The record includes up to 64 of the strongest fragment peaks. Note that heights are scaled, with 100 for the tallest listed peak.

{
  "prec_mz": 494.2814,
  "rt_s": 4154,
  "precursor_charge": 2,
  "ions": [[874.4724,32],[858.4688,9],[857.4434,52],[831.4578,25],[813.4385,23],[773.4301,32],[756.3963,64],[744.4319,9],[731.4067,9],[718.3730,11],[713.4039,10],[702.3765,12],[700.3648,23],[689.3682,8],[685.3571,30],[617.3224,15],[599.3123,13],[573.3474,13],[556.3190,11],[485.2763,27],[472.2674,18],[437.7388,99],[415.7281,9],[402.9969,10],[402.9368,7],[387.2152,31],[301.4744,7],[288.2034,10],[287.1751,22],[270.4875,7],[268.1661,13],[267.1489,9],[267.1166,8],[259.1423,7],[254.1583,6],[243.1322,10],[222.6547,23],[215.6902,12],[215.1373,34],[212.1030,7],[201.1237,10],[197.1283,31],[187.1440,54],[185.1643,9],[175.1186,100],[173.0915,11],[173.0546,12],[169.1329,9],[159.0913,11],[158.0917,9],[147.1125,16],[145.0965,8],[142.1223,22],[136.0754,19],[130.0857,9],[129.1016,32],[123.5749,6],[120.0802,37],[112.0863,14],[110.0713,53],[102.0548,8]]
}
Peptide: ITAEERLR, probability 0.45 or TIAEERLR, probability 0.30 or something else, probability 0.25
Measured neutral mass: 986.548 Da
Marked peaks (top candidate):
y1+	175.1186
y7++	437.7388
y6-NH3+	756.3963
a2+	187.1440
y7-NH3+	857.4434
b2+	215.1373
y6+	773.4301
y7+	874.4724
y6++	387.2152
b2-H2O+	197.1283
y5-NH3+	685.3571
precursor-H2O++	485.2763
b6+	700.3648
b7+	813.4385
y4++	287.1751
imm. R-NH3	112.0863
b3-H2O+	268.1661
y4+	573.3474
y5+	702.3765
TA internal	173.0915
y4-NH3+	556.3190
y2+	288.2034
y1-NH3+	158.0917
imm. E	102.0548
TA-CO internal	145.0965

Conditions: Sample from Sus scrofa domesticus. Protease for the digest: trypsin. Precursors were fragmented using HCD; instrument: Q Exactive HF.